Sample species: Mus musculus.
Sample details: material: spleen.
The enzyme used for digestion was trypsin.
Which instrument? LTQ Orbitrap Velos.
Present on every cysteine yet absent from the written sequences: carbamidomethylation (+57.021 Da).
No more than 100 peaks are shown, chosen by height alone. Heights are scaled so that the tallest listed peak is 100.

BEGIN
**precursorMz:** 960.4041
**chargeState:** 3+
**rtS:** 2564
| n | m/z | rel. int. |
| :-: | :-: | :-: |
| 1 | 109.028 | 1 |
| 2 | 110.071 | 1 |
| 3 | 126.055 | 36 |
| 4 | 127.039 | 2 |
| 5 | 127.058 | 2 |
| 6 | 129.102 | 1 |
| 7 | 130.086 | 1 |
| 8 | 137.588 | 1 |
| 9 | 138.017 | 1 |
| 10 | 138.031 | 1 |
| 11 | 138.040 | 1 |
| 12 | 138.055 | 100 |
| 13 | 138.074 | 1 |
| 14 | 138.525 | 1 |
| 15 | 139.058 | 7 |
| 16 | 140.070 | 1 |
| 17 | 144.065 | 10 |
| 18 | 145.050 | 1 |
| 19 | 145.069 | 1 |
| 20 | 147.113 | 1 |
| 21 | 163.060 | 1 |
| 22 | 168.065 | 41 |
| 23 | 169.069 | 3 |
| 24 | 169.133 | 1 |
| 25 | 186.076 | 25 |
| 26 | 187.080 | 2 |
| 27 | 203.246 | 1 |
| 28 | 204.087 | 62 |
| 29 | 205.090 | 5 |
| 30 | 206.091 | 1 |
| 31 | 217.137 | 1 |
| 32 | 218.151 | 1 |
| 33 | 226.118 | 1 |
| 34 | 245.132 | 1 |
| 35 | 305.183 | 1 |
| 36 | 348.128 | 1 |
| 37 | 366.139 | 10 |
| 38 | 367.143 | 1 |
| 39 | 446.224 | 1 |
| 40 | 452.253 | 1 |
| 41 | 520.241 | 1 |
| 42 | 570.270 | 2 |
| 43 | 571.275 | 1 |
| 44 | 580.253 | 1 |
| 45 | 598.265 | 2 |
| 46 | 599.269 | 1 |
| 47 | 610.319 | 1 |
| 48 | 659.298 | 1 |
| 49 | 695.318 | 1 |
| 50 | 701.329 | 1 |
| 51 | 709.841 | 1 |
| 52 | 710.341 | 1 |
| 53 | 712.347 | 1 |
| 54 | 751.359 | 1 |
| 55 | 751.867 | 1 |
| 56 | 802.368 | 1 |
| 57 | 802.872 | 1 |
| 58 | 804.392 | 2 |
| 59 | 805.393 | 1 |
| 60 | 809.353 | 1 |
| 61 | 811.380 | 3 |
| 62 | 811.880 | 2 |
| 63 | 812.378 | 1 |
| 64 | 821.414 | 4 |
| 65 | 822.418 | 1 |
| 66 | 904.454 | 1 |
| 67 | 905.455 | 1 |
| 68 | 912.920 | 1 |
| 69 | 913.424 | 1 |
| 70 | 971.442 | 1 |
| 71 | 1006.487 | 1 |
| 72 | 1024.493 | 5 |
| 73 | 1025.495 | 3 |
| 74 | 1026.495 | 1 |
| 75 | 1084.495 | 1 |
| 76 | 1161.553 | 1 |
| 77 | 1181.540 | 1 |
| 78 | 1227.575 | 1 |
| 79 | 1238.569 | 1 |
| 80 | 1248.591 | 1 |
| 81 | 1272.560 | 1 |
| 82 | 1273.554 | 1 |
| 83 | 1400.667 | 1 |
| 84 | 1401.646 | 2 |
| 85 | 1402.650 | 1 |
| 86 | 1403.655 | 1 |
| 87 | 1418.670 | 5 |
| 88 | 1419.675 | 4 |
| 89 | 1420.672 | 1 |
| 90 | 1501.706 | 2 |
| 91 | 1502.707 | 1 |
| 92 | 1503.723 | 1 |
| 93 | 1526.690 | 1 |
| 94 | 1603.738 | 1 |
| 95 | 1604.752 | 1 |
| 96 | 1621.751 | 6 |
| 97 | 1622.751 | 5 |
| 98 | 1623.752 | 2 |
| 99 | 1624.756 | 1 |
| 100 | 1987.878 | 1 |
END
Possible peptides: not identified
Precursor neutral mass: 2878.190 Da